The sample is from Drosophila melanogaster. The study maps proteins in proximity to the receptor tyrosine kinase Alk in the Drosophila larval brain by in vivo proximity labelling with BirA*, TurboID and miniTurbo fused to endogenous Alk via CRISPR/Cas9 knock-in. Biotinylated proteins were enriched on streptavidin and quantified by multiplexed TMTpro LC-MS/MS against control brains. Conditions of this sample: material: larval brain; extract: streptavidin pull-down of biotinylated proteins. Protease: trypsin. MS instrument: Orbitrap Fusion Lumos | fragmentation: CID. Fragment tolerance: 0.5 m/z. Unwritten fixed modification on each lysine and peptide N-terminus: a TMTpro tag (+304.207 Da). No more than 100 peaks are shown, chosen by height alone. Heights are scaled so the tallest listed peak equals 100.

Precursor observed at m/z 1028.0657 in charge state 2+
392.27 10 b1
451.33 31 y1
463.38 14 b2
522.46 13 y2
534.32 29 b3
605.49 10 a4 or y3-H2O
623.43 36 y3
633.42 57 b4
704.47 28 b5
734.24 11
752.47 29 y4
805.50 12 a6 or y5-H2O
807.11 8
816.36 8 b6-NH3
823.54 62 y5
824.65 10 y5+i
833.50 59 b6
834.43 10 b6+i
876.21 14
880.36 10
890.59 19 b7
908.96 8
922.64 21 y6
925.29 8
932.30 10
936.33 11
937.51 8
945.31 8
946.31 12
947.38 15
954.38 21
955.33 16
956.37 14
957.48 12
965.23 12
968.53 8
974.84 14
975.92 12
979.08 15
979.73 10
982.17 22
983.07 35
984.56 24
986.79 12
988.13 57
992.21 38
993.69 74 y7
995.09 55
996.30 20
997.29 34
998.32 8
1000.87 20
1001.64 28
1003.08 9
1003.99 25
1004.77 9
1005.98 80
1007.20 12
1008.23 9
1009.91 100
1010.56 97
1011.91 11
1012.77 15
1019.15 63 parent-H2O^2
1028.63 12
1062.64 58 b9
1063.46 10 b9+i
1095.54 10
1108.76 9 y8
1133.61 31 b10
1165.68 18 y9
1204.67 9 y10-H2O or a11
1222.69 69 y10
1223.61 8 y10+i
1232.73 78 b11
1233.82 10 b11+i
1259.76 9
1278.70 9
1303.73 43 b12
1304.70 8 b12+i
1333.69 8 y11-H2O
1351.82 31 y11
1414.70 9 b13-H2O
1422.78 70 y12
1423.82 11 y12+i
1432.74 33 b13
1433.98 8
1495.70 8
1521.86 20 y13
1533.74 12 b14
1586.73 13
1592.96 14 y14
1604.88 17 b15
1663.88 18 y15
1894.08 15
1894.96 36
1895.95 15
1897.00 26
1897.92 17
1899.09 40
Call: SAAVAEGGDAVAETAK
Assignment confidence: 99%
Close rivals: none in contention
Modified residues: only the fixed ones; Formula: C75[13C]14H149N19[15N]4O31; Calculated mass: 2054.1141 Da; Bond coverage: 15 of 15; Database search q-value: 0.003; Source protein: A-kinase anchor protein 200 (Akap200, Q9VLL3); Taxon: Drosophila melanogaster